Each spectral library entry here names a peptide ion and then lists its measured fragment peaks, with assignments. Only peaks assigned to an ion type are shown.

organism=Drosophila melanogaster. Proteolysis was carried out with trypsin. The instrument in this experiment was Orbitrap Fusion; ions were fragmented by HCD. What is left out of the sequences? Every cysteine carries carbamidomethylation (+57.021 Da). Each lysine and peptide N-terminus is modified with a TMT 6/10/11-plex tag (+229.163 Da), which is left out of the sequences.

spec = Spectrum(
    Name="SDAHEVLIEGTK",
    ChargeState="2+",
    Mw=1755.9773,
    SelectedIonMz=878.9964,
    Mz=[110.071, 201.123, 229.118, 230.170, 289.206, 317.202, 338.145, 342.202, 376.275, 432.229, 434.722, 437.214, 453.174, 475.271, 477.323, 479.261, 491.263, 503.266, 534.344, 612.329, 640.325, 645.377, 663.387, 741.374, 769.367, 776.470, 840.441, 868.435, 869.989, 889.555, 953.525, 963.512, 981.519, 988.622, 1066.611, 1094.603, 1099.656, 1117.667, 1223.646, 1236.713, 1254.717, 1280.664, 1325.762, 1381.715],
    y=[9, 3, 3, 67, 6, 8, 6, 4, 34, 85, 5, 4, 7, 10, 13, 4, 9, 50, 58, 26, 42, 11, 51, 25, 100, 34, 12, 75, 13, 45, 7, 4, 57, 35, 5, 25, 5, 22, 18, 5, 16, 9, 13, 4],
    assignment=["immonium H", "int EV-CO", "int EV", "tag ion", "a(1)", "b(1)", "int AHE", "int EVL", "y(1)", "b(2)", "b(6)^2", "int AHEV", "int DAHE", "a(3)", "y(2)", "int HEVL", "b(7)^2", "b(3)", "y(3)", "b(9)^2", "b(4)", "y(4)-H2O", "y(4)", "a(5)", "b(5)", "y(5)", "a(6)", "b(6)", "precursor-H2O^2", "y(6)", "a(7)", "b(7)-H2O", "b(7)", "y(7)", "a(8)", "b(8)", "y(8)-H2O", "y(8)", "b(9)", "y(9)-H2O", "y(9)", "b(10)", "y(10)", "b(11)"]
)
P(correct): 0.99

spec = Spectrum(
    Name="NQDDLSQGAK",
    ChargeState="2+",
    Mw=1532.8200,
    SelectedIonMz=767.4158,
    Mz=[230.170, 316.217, 344.213, 376.275, 444.276, 447.312, 472.271, 504.334, 587.298, 615.366, 632.392, 702.325, 719.424, 758.411, 758.902, 815.409, 832.508, 884.429, 902.440, 947.535, 1002.504, 1012.494, 1030.497, 1062.559, 1087.521, 1130.559, 1158.557, 1190.618],
    y=[100, 7, 19, 33, 7, 11, 11, 28, 27, 6, 12, 63, 24, 8, 18, 19, 23, 4, 15, 15, 5, 5, 11, 9, 11, 4, 8, 5],
    assignment=["tag ion", "a(1)", "b(1)", "y(1)", "a(2)", "y(2)", "b(2)", "y(3)", "b(3)", "y(4)-NH3", "y(4)", "b(4)", "y(5)", "precursor-H2O^2", "precursor-NH3^2", "b(5)", "y(6)", "b(6)-H2O", "b(6)", "y(7)", "a(7)", "b(7)-H2O", "b(7)", "y(8)", "b(8)", "a(9)", "b(9)", "y(9)"]
)
P(correct): 0.99

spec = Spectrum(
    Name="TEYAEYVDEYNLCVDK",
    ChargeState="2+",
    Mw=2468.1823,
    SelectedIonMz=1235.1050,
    Mz=[136.075, 230.169, 376.276, 460.262, 491.303, 590.371, 595.333, 623.324, 694.362, 750.401, 823.405, 977.529, 986.469, 1140.596, 1200.563, 1606.705],
    y=[18, 100, 81, 34, 11, 16, 17, 18, 28, 28, 51, 20, 49, 12, 30, 14],
    assignment=["immonium Y", "tag ion", "y(1)", "b(2)", "y(2)", "y(3)", "a(3)", "b(3)", "b(4)", "y(4)", "b(5)", "y(6)", "b(6)", "y(7)", "b(8)", "b(11)"]
)
P(correct): 0.90

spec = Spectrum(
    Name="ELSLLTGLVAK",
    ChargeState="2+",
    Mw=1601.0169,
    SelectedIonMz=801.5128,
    Mz=[230.170, 331.218, 359.212, 376.276, 444.303, 447.312, 472.297, 541.320, 546.381, 559.329, 644.418, 654.403, 672.412, 716.487, 757.503, 785.497, 792.509, 817.535, 886.544, 925.557, 930.619, 943.564, 1028.656, 1043.698, 1056.651, 1130.731, 1155.717],
    y=[100, 18, 54, 47, 13, 44, 47, 11, 26, 67, 10, 7, 56, 42, 7, 41, 10, 45, 17, 12, 19, 31, 18, 17, 40, 15, 11],
    assignment=["tag ion", "a(1)", "b(1)", "y(1)", "a(2)", "y(2)", "b(2)", "b(3)-H2O", "y(3)", "b(3)", "a(4)", "b(4)-H2O", "b(4)", "y(5)", "a(5)", "b(5)", "precursor-H2O^2", "y(6)", "b(6)", "b(7)-H2O", "y(7)", "b(7)", "a(8)", "y(8)", "b(8)", "y(9)", "b(9)"]
)
P(correct): 0.99

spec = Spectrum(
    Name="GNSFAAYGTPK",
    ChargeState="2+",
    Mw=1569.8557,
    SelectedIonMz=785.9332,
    Mz=[120.081, 136.075, 199.108, 230.169, 235.108, 259.196, 287.191, 373.239, 376.275, 401.234, 460.271, 470.256, 473.328, 488.266, 574.372, 607.340, 613.387, 631.397, 635.336, 678.378, 706.372, 749.413, 776.929, 777.409, 794.460, 865.498, 912.476, 936.534, 940.472, 997.494, 1070.548, 1080.530, 1083.602, 1098.540, 1170.633],
    y=[2, 9, 6, 89, 3, 5, 10, 7, 23, 15, 18, 3, 100, 20, 11, 26, 4, 27, 30, 15, 52, 10, 8, 55, 24, 12, 13, 10, 32, 35, 13, 8, 6, 23, 4],
    assignment=["immonium F", "immonium Y", "int TP", "tag ion", "int SF", "a(1)", "b(1)", "a(2)", "y(1)", "b(2)", "a(3)", "b(3)-H2O", "y(2)", "b(3)", "y(3)", "a(4)", "y(4)-H2O", "y(4)", "b(4)", "a(5)", "b(5)", "a(6)", "precursor-H2O^2", "b(6)", "y(5)", "y(6)", "a(7)", "y(7)", "b(7)", "b(8)", "a(9)", "b(9)-H2O", "y(8)", "b(9)", "y(9)"]
)
P(correct): 0.99